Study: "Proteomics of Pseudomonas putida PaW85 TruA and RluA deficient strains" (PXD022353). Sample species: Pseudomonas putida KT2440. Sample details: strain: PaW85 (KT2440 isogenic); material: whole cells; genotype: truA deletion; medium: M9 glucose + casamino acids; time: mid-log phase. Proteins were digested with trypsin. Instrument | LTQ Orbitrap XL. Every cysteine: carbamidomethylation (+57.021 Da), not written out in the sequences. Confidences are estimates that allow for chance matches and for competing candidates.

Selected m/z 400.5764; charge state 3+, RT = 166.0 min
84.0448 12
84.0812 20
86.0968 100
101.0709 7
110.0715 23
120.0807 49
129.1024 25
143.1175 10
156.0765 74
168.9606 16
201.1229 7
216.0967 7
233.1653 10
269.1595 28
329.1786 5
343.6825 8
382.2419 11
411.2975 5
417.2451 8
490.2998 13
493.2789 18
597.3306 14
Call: TKLFLSQILH (high)
PTMs: none | Calculated monoisotopic mass: 1198.7074 Da | Precursor error: -0.0 ppm | From protein: Amino acid ABC transporter-ATP-binding subunit (yhdZ, Q88NB2) | Location: 245-254 | Order not fixed by the main ion series: T1-F4, S6-Q7
Peak annotations:
| m/z | ion |
|---|---|
| 84.0448 | imm. Q-NH3 |
| 84.0812 | imm. K-NH3 |
| 86.0968 | imm. L/I |
| 101.0709 | imm. Q |
| 110.0715 | imm. H |
| 120.0807 | imm. F |
| 156.0765 | y1 |
| 201.1229 | int. LS |
| 216.0967 | int. SQ |
| 269.1595 | y2 |
| 329.1786 | int. LSQ |
| 382.2419 | y3 |
| 490.2998 | b4 |
| 493.2789 | y4-NH3 |
| 597.3306 | y5 |